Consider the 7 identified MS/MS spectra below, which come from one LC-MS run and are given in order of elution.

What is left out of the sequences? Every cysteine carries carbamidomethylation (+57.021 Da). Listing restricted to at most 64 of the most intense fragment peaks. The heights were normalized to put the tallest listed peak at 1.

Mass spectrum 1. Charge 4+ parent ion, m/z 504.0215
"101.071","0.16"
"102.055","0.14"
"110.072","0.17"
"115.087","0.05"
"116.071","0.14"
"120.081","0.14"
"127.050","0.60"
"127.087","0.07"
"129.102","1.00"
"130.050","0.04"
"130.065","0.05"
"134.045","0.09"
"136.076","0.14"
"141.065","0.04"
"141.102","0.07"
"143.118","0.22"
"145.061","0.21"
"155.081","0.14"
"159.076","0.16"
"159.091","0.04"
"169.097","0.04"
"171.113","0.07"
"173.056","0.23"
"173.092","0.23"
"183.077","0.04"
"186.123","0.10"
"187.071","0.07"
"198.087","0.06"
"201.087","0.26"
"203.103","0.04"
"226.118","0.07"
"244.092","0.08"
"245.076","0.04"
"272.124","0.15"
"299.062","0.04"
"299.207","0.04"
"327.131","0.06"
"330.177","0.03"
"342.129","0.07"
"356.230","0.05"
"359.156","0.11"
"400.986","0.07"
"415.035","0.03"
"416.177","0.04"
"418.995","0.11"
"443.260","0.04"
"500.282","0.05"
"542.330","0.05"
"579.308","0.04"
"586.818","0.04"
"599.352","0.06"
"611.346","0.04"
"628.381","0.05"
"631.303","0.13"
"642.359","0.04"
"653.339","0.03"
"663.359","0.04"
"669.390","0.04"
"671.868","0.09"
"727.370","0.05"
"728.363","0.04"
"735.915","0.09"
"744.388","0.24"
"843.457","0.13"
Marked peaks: y1 = 134.045 | y3 = 359.156 | y4 = 416.177 | y6 = 631.303 | y7 = 744.388 | y8 = 843.457 | y12^2 = 586.818 | y14^2 = 671.868 | y15^2 = 735.915 | b2 = 173.056 | b3 = 244.092 | b8 = 728.363 | y2-17 = 245.076 | y3-17 = 342.129 | y14-17^2 = 663.359 | a2 = 145.061 | internal-AEA = 272.124 | internal-AVK = 299.207 | internal-GSGK = 330.177 | internal-AVKG = 356.230 | imm. Q = 101.071 | imm. E = 102.055
Peptide call: GDAEAVKGIGSGKVLKSGPQD, probability 99%
Mods: none; Error: +1.5 ppm

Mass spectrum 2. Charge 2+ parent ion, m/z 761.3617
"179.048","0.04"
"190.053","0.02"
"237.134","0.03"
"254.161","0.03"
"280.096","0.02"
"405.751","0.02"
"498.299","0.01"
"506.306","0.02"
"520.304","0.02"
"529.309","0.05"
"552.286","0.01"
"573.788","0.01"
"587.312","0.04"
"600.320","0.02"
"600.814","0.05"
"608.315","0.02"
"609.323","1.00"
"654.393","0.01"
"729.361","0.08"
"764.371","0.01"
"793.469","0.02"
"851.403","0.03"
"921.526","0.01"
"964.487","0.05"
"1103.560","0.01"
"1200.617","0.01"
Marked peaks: y1 = 179.048 | y2 = 280.096 | y6 = 764.371 | y7 = 851.403 | y8 = 964.487 | y10^2 = 609.323 | b1 = 190.053 | y9-17 = 1103.560 | y9-17^2 = 552.286 | y10-17 = 1200.617 | y10-18^2 = 600.320 | y10-17^2 = 600.814 | parent-64^2 = 729.361 | internal-PR = 254.161 | internal-PRLSTV = 654.393
Peptide call: (ac)-M(ox)DPRLSTVRQTC, probability 99%
Mods: acetylation on the N-terminus and oxidation on M1; Error: +0.9 ppm

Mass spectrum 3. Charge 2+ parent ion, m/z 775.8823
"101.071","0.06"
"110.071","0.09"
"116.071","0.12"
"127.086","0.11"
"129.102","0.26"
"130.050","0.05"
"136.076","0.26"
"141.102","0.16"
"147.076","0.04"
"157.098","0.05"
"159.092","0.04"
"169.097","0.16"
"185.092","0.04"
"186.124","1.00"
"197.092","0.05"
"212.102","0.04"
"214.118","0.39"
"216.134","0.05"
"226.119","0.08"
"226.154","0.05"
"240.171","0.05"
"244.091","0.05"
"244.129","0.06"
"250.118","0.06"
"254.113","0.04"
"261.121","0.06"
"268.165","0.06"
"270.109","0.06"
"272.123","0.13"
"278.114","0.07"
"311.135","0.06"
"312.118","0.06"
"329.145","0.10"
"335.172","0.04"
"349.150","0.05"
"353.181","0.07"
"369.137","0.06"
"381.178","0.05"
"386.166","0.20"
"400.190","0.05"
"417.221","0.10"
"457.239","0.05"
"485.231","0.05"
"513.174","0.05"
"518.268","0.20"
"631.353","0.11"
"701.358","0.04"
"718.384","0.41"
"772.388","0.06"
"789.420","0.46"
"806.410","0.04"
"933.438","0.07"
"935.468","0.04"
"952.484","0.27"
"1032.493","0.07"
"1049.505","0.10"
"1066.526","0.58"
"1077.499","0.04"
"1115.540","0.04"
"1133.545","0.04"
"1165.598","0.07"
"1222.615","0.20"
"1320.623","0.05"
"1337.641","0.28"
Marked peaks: y1 = 147.076 | y2 = 261.121 | y3 = 417.221 | y4 = 518.268 | y5 = 631.353 | y6 = 718.384 | y7 = 789.420 | y8 = 952.484 | y9 = 1066.526 | y10 = 1165.598 | y11 = 1222.615 | y12 = 1337.641 | b2 = 214.118 | b3 = 329.145 | b4 = 386.166 | b5 = 485.231 | y1-17 = 130.050 | y2-17 = 244.091 | y3-17 = 400.190 | y6-17 = 701.358 | y7-17 = 772.388 | y9-17 = 1049.505 | y12-17 = 1320.623 | b2-17 = 197.092 | b3-18 = 311.135 | b3-17 = 312.118 | b4-17 = 369.137 | a2 = 186.124 | a5 = 457.239 | internal-GV-28 = 129.102 | internal-GV = 157.098 | internal-NY-28 = 250.118 | internal-VDG = 272.123 | internal-NY = 278.114 | internal-NYA = 349.150 | imm. Q = 101.071 | imm. Y = 136.076
Peptide call: NVDGVNYASITRNQ, probability 99%
Mods: none; Error: +1.0 ppm

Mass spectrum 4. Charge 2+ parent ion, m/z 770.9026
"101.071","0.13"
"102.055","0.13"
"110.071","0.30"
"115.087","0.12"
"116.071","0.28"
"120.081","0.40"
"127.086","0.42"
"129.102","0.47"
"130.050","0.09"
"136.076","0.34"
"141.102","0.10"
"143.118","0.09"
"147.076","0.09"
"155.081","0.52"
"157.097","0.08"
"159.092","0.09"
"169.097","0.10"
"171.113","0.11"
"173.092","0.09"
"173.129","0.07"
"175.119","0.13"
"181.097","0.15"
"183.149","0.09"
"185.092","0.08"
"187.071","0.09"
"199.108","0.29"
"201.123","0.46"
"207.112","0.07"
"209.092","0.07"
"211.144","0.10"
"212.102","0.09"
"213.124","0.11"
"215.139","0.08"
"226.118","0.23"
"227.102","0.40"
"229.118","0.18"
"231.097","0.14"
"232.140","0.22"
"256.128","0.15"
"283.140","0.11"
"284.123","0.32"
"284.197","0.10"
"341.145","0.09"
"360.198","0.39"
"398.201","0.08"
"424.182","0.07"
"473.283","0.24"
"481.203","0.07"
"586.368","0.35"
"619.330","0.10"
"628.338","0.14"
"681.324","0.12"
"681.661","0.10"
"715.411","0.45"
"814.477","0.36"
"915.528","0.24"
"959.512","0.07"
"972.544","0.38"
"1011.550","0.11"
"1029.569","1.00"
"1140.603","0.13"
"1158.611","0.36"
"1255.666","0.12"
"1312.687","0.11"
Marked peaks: y1 = 175.119 | y2 = 232.140 | y3 = 360.198 | y4 = 473.283 | y5 = 586.368 | y6 = 715.411 | y7 = 814.477 | y8 = 915.528 | y9 = 972.544 | y10 = 1029.569 | y11 = 1158.611 | y12 = 1255.666 | y12^2 = 628.338 | y13 = 1312.687 | b2 = 229.118 | y10-18 = 1011.550 | y11-18 = 1140.603 | y12-18^2 = 619.330 | a2 = 201.123 | internal-GP-28 = 127.086 | internal-LG-28 = 143.118 | internal-GP = 155.081 | internal-LG = 171.113 | internal-EG = 187.071 | internal-PE-28 = 199.108 | internal-PE-18 = 209.092 | internal-PE = 227.102 | internal-GPE = 284.123 | internal-GPEG = 341.145 | imm. Q = 101.071 | imm. E = 102.055
Peptide call: DLGPEGGTVELIQGR, probability 99%
Mods: none; Error: +0.9 ppm

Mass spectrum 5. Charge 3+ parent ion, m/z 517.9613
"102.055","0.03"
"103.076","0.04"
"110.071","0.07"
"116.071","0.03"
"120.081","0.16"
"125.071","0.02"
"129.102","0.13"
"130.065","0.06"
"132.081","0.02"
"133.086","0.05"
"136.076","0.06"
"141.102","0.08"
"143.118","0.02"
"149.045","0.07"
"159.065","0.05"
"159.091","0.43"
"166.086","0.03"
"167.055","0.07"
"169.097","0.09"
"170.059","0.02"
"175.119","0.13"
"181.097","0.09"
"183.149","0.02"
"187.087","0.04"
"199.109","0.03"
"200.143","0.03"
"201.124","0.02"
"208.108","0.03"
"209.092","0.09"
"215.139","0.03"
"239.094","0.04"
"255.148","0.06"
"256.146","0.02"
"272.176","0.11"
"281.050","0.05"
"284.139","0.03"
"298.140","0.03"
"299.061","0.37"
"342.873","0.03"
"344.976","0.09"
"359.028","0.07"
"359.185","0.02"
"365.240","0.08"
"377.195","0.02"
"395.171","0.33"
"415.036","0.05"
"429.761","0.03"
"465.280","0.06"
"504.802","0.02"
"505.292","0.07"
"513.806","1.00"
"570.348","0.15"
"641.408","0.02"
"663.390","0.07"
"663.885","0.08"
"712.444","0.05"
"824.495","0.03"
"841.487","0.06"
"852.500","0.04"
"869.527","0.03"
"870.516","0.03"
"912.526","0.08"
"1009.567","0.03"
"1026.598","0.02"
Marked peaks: y1 = 175.119 | y6^2 = 365.240 | y7^2 = 429.761 | y8^2 = 465.280 | y9 = 1026.598 | y9^2 = 513.806 | y10^2 = 570.348 | y11^2 = 663.390 | y5-17 = 641.408 | y6-17 = 712.444 | y7-17 = 841.487 | y8-17 = 912.526 | y9-18^2 = 504.802 | y9-17^2 = 505.292 | b2-18 = 209.092 | b3-18 = 395.171 | a1 = 102.055 | a2 = 199.109 | internal-PA-28 = 141.102 | internal-PA = 169.097 | internal-TL = 215.139 | internal-PW-28 = 256.146 | internal-PW = 284.139 | internal-PAE = 298.140 | imm. W = 159.091 | y11^2 iso1 = 663.885
Peptide call: EPWLPAEALRTLR, probability 99%
Mods: none; Error: +3.3 ppm

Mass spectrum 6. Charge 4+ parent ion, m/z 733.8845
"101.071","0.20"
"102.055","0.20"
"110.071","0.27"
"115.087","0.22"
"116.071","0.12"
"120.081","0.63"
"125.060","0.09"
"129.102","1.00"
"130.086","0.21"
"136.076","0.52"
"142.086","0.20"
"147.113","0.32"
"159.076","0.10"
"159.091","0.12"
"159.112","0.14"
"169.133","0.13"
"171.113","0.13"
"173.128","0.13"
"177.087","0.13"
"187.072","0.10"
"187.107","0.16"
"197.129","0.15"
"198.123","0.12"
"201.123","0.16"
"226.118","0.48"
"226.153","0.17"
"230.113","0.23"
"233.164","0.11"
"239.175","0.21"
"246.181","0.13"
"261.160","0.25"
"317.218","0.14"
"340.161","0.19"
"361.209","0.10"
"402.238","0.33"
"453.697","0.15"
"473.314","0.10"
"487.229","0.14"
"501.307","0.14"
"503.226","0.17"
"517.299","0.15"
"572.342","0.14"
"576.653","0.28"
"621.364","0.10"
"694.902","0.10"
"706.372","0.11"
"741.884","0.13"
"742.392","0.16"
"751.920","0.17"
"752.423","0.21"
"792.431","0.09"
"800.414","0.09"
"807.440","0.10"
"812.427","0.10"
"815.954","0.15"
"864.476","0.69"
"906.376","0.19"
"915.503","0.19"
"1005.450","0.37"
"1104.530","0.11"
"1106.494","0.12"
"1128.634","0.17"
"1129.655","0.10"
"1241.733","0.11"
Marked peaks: y1 = 147.113 | y2 = 246.181 | y3 = 317.218 | y3^2 = 159.112 | y5 = 517.299 | y11 = 1128.634 | y12 = 1241.733 | y12^2 = 621.364 | y13^2 = 694.902 | y14^2 = 751.920 | y15^2 = 815.954 | y16^2 = 864.476 | y16^3 = 576.653 | b2 = 197.129 | b9 = 1005.450 | b9^2 = 503.226 | b10 = 1104.530 | y1-18 = 129.102 | y1-17 = 130.086 | y15-17^2 = 807.440 | a2 = 169.133 | internal-PQN = 340.161 | internal-PQNF = 487.229 | imm. Q = 101.071 | imm. E = 102.055 | imm. F = 120.081 | imm. Y = 136.076 | y14^2 iso1 = 752.423
Peptide call: VPKDYTGEDVTPQNFLAVLRGDAEAVK, probability 99%
Mods: none; Error: +3.8 ppm

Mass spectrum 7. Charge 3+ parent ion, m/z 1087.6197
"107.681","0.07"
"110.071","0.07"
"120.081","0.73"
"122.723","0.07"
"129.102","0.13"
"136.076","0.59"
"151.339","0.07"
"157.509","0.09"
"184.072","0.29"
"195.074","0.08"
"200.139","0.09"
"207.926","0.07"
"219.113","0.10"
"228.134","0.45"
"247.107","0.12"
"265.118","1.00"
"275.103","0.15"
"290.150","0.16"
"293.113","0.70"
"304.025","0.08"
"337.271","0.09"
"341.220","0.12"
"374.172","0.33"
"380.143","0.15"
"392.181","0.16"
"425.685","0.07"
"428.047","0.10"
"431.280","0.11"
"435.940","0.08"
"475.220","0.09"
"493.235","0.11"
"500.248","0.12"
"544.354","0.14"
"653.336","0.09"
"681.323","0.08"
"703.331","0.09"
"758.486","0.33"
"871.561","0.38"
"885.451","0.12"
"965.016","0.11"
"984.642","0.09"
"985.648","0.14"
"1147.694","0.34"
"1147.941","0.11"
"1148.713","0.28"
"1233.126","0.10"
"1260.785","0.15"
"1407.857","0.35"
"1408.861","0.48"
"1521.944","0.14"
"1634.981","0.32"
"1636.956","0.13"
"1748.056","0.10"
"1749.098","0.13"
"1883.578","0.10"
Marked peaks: y4 = 431.280 | y5 = 544.354 | y7 = 758.486 | y8 = 871.561 | y9 = 984.642 | y10 = 1147.694 | y11 = 1260.785 | y12 = 1407.857 | y14 = 1634.981 | y15 = 1748.056 | b2 = 293.113 | b3 = 392.181 | b6 = 681.323 | y1-18 = 129.102 | y2-18 = 200.139 | b2-18 = 275.103 | b3-18 = 374.172 | a2 = 265.118 | internal-FA = 219.113 | internal-LN = 228.134 | internal-FAA = 290.150 | internal-YTD = 380.143 | imm. F = 120.081 | imm. Y = 136.076 | y12 iso1 = 1408.861
Peptide call: EYVFAALNLYTDIINIFLYILTIIGRAK, probability 90%
Mods: none; Error: +3.4 ppm

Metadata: The specimen is from Homo sapiens. Conditions of this sample: strain: EBV-transformed B-lymphoblastoid cell line; material: cells; medium: RPMI with 10% fetal calf serum; extract: HLA-DQ bound peptides, anti-DQ affinity purification and acid elution; method: nano-LC C18, Q Exactive data-dependent acquisition, positive mode. How were the ions fragmented? By HCD.